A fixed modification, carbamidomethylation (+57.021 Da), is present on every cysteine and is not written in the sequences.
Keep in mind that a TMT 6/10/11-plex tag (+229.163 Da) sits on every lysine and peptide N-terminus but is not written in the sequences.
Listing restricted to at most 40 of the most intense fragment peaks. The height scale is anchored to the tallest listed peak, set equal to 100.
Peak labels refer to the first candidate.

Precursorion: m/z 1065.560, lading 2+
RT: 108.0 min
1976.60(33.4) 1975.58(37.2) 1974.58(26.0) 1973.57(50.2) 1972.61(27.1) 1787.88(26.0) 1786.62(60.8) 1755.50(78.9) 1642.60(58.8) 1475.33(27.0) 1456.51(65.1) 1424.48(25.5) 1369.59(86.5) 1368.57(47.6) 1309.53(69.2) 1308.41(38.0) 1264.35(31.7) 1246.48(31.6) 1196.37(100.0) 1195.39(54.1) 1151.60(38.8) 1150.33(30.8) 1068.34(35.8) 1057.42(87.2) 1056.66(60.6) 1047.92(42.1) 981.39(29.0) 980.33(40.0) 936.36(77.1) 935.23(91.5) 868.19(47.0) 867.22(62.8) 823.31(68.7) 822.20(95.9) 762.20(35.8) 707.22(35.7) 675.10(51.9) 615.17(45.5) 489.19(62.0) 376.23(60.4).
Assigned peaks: 376.23 [y1], 489.19 [y2], 675.10 [b4], 707.22 [y4], 822.20 [b5], 867.22 [y5], 935.23 [b6], 980.33 [y6], 981.39 [y6 iso1], 1056.66 [prec-H2O++], 1150.33 [b8], 1195.39 [y8], 1246.48 [b9-NH3], 1308.41 [y9]
Suggested sequence: DGSWFIQSLCSMLK (near certain, 99%)
Chemical formula: C90[13C]8H154N20[15N]2O26S2
Monoisotopic mass: 2129.1055 Da
Backbone bonds with an ion: 8 of 13
From protein: Caspase-3 (Casp3, P70677)
Observed mass: 2129.105 Da
Residues the ladder does not order: D1-W4, Q7-S8, S11-M12

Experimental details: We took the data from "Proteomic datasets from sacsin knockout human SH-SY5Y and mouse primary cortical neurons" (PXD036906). The sample material stems from Mus musculus. Enzymatic digestion was performed using trypsin. For these spectra the fragmentation method was CID. Low-resolution MS/MS; allow 0.5 m/z on fragment masses.